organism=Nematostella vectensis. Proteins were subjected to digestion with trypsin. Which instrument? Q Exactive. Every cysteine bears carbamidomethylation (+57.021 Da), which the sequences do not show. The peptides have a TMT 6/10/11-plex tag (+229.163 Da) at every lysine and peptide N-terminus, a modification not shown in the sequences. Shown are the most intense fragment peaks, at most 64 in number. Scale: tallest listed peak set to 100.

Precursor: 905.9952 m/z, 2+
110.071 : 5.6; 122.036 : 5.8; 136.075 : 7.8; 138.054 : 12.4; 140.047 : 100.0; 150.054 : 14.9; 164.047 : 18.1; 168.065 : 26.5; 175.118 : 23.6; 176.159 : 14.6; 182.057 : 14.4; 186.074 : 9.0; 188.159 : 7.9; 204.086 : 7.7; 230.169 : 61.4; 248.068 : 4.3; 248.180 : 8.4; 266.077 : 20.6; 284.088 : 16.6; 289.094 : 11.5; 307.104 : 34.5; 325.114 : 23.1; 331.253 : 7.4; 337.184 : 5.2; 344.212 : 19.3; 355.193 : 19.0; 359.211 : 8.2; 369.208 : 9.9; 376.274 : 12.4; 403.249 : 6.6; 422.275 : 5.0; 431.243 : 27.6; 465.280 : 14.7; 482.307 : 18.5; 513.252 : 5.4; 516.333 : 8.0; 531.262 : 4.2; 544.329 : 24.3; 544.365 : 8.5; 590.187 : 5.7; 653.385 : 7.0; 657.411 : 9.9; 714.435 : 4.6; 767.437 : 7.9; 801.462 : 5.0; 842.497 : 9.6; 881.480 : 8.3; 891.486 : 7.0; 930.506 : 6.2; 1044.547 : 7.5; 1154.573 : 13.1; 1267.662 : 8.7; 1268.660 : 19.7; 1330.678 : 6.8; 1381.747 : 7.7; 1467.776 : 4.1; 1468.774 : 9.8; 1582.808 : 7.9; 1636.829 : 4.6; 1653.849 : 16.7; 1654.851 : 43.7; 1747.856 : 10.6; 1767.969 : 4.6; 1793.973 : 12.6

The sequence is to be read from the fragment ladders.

A precursor at m/z 905.9952 with charge 2+ means a neutral mass of 1809.976 Da.

Beginning at water plus a proton (19.018), read the y ions from the C-terminus:
y1 175.118: +156.100 = R
y? 482.307: +307.189 = residues left unassigned
y? 767.437: +285.130 = perhaps E + R, or V + W (order unknown)
y? 881.480: +114.043 = N
y? 1154.573: +273.093 = perhaps S + W (order unknown)
y? 1267.662: +113.089 = L/I
y? 1467.776: +200.114 = perhaps L/I + S, or T + V (order unknown)
How far from the last y ion to MH+? 343.21 = N with the terminal +229.16

b series (read from the N-terminus; start 1.007, a proton):
b1 344.212: +343.205 = N with the terminal +229.16
b2 431.243: +87.031 = S
b3 544.329: +113.086 = L/I
b4 657.411: +113.082 = L/I
b5 714.435: +57.024 = G
b6 801.462: +87.027 = S
b7 930.506: +129.044 = E
b8 1044.547: +114.041 = N

The steps fix NSLLGSEN<285.130><307.189>R, where a mass stands for residues that they leave open. Mass does not tell L from I, so L stands for either.

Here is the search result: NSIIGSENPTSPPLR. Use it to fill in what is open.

285.130: PTS, 285.132 by calculation
307.189: PPL, 307.190 by calculation
Its calculated mass is 1809.979 Da, and the precursor gives 1809.976.

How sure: very high
Marked peaks:
| m/z | ion |
|---|---|
| 175.118 | y1+ |
| 230.169 | cleaved tag |
| 344.212 | b1+ |
| 403.249 | a2+ |
| 431.243 | b2+ |
| 465.280 | y4-NH3+ |
| 482.307 | y4+ |
| 516.333 | a3+ |
| 544.329 | b3+ |
| 657.411 | b4+ |
| 714.435 | b5+ |
| 767.437 | y7+ |
| 801.462 | b6+ |
| 881.480 | y8+ |
| 930.506 | b7+ |
| 1044.547 | b8+ |
| 1154.573 | y11+ |
| 1267.662 | y12+ |
| 1467.776 | y14+ |